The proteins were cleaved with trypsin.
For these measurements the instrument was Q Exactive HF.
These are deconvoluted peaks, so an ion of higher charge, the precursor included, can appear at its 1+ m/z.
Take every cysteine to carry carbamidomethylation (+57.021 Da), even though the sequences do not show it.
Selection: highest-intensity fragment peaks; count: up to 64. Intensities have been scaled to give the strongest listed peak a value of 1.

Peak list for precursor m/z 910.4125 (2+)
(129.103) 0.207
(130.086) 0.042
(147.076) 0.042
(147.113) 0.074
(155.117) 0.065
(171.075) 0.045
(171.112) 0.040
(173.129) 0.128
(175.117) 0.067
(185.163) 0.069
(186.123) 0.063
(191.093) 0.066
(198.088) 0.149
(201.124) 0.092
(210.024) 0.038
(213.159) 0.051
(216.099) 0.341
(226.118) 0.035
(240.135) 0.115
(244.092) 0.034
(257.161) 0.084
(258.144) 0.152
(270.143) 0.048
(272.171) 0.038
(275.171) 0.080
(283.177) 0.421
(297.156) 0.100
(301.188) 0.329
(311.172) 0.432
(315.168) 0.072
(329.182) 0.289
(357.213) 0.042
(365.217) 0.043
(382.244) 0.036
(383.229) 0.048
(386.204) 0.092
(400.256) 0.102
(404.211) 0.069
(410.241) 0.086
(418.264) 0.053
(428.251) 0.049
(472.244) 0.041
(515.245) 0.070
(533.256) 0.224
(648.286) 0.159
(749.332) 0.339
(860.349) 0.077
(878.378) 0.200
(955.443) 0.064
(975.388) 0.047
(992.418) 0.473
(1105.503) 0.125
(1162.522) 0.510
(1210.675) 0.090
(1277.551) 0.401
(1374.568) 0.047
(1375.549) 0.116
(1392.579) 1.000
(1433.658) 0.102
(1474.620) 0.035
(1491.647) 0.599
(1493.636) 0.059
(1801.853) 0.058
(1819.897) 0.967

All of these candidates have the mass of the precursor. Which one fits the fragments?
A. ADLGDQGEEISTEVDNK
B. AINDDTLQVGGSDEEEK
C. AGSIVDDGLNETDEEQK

AGSIVDDGLNETDEEQK (C). Number of matched b and y ions: 1 for A, 1 for B and 16 for C.

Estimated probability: 0.99
Ion assignments:
- y1-18, 129.103
- y1-17, 130.086
- y1, 147.113
- int. GL, 171.112
- int. SI-28, 173.129
- int. IV-28, 185.163
- b3-18, 198.088
- int. SI, 201.124
- int. IV, 213.159
- b3, 216.099
- int. NE, 244.092
- y2-18, 257.161
- y2-17, 258.144
- y2, 275.171
- a4, 301.188
- b4-18, 311.172
- b4, 329.182
- int. GSIV, 357.213
- y3-18, 386.204
- a5, 400.256
- y3, 404.211
- b5-18, 410.241
- b5, 428.251
- y4-18, 515.245
- y4, 533.256
- y5, 648.286
- y6, 749.332
- y7, 878.378
- y8-17, 975.388
- y8, 992.418
- y9, 1105.503
- y10, 1162.522
- y11, 1277.551
- y12-18, 1374.568
- y12-17, 1375.549
- y12, 1392.579
- y13-17, 1474.620
- y13, 1491.647